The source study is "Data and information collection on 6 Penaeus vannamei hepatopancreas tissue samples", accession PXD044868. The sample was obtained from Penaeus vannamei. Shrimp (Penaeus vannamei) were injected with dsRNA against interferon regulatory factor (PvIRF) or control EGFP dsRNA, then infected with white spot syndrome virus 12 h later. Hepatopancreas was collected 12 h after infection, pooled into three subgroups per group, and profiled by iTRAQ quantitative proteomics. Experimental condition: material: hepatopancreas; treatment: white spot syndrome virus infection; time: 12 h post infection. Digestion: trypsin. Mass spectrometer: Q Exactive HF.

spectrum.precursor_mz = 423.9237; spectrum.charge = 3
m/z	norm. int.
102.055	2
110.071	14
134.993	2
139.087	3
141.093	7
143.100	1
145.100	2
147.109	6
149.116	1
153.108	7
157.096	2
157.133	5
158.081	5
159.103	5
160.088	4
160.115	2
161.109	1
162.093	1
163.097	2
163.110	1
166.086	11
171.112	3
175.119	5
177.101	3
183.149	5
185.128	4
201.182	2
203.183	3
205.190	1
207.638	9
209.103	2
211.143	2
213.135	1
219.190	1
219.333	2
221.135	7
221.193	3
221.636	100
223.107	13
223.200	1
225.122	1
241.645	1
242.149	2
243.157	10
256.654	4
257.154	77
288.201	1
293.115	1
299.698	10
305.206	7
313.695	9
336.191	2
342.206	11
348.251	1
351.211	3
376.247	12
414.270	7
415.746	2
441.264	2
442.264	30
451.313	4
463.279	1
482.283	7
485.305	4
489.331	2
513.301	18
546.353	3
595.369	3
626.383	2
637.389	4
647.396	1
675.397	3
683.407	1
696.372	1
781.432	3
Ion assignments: y1 +R = 175.119, y2 +I = 288.201, y3^2 +H = 213.135, y4 +G = 482.283, y4^2 = 241.645, y5 +I = 595.369, y7 +GE = 781.432, b1 +[iTRAQ8plex]-A = 376.247, b2 +I = 489.331, b3 +G = 546.353, b4 +E = 675.397, a1 = 348.251, imm(E) = 102.055, imm(H) = 110.071
Best match: [iTRAQ8plex]-AIGEIGHIR
Chance of being right: 90%
Formula: C49[13C]7H96N17[15N]O15
Explained intensity: 11%
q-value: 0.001
Measured neutral mass: 1268.749 Da
Specificity: one end was not made by the enzyme